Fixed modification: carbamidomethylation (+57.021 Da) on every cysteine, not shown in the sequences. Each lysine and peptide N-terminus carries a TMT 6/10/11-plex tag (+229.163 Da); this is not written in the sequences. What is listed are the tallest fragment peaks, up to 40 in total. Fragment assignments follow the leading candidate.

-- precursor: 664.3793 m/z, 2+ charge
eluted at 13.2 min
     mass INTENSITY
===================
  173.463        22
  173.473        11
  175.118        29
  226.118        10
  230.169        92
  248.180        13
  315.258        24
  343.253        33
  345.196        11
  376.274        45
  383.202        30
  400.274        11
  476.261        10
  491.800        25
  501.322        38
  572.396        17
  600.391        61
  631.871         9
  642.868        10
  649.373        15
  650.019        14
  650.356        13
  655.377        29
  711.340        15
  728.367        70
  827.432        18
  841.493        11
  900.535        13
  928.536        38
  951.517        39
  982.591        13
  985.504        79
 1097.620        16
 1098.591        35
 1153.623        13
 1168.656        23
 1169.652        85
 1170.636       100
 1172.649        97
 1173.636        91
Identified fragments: {"175.118": "y1 +R", "728.367": "y7", "827.432": "y8 +V", "985.504": "y10 +GT", "343.253": "b1 +L", "400.274": "b2 +G", "501.322": "b3 +T", "600.391": "b4 +V", "841.493": "b7 +PSG", "928.536": "b8 +S", "383.202": "y3-NH3", "711.340": "y7-NH3", "315.258": "a1", "572.396": "a4", "900.535": "a8", "655.377": "prec-H2O^2", "230.169": "cleaved tag"}
Suggested sequence: LGTVPSGSPQR
Estimated confidence: 0.99
Lower-ranked matches: nothing close
Mods: only the fixed ones; Molecular formula: C54[13C]4H99N16[15N]O18; Calculated monoisotopic mass: 1326.7459 Da; Bonds covered: 7 of 10; Residues the ladder does not order: P5-G7, P9-Q10

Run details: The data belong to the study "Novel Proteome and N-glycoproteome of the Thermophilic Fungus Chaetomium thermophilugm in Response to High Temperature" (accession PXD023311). Sample organism: Thermochaetoides thermophila. Sample conditions: strain: CGMCC 3.17990; material: mycelium; medium: CCM medium; time: 3 days growth; temperature: 30, 50 and 55 °C mixed in one TMT set; fraction: 4. Digest: trypsin. The measurements used Q Exactive Plus as the mass spectrometer and HCD for fragmentation.